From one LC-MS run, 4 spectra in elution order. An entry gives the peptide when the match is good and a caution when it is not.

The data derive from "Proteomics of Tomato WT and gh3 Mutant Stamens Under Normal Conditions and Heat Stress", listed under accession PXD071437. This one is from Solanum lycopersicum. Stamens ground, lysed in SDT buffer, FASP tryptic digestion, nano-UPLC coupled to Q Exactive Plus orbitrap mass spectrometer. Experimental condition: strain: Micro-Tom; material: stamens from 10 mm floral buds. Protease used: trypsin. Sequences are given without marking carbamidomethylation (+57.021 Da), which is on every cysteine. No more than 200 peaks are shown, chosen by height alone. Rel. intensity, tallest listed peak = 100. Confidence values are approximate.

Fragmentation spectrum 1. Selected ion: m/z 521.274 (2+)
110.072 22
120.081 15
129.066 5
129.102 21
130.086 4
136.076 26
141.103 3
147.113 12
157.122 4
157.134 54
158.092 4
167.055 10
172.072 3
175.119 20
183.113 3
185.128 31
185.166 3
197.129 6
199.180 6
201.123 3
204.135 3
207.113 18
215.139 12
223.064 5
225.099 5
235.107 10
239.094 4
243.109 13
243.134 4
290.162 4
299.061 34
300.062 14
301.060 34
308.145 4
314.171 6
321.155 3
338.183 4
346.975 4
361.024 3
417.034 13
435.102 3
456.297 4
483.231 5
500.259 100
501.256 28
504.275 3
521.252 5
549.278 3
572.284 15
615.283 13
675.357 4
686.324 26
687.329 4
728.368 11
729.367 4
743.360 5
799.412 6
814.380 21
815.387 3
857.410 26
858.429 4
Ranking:
#1 ALEIDPNNR [65%]
Ion assignments: 157.134 (a2); 158.092 (y1-NH3); 175.119 (y1); 185.128 (b2); 308.145 (y5(2+)); 314.171 (b3); 483.231 (y4-NH3); 500.259 (y4); 615.283 (y5); 728.368 (y6); 729.367 (y6 M+1); 857.410 (y7)

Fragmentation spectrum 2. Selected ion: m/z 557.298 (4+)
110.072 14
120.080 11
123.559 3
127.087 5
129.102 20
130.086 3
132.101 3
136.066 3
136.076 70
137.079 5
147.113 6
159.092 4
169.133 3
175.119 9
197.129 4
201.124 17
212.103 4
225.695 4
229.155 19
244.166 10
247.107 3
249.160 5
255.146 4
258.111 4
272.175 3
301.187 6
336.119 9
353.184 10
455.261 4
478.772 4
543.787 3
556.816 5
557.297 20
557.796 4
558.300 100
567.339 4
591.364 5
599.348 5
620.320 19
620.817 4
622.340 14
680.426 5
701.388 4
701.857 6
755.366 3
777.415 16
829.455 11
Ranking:
#1 LPASHVIHTVGPVYDANPNPK [90%]
Ion assignments: 110.072 (immonium H); 129.102 (y1-H2O); 130.086 (y1-NH3); 136.076 (immonium Y); 137.079 (immonium Y M+1); 147.113 (y1); 244.166 (y2); 455.261 (y4); 478.772 (b9(2+)); 557.297 (precursor(4+)); 755.366 (y7)

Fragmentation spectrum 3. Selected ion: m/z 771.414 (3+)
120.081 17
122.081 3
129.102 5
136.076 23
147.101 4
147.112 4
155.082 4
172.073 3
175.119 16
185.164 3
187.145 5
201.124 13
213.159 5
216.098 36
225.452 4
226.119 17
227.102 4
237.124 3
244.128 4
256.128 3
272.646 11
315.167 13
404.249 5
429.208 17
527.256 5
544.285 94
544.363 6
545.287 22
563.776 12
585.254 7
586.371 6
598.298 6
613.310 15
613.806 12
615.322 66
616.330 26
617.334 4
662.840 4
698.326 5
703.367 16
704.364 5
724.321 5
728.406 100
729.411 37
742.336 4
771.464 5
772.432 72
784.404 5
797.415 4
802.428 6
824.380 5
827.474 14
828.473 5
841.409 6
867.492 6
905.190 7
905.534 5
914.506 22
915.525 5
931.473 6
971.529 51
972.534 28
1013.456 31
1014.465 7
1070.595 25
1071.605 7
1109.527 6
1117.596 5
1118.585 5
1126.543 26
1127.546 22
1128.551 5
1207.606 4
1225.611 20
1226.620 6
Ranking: no reliable match

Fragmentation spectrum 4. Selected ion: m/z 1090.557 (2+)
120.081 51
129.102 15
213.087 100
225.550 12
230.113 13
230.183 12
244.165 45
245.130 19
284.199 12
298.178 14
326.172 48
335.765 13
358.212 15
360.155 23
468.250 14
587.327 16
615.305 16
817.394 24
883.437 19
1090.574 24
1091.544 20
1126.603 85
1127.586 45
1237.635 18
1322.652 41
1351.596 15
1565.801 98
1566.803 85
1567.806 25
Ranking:
#1 AAFPDIPDVQPLVAICNDPK [60%]
Ion assignments: 120.081 (immonium F); 129.102 (y1-H2O); 213.087 (internal PD); 244.165 (y2); 245.130 (internal FP); 284.199 (internal LVA); 326.172 (internal PDI); 360.155 (internal FPD); 615.305 (b6); 817.394 (y7); 1126.603 (y10); 1237.635 (y11-NH3); 1565.801 (y14); 1566.803 (y14 M+1); 1567.806 (y14 M+2)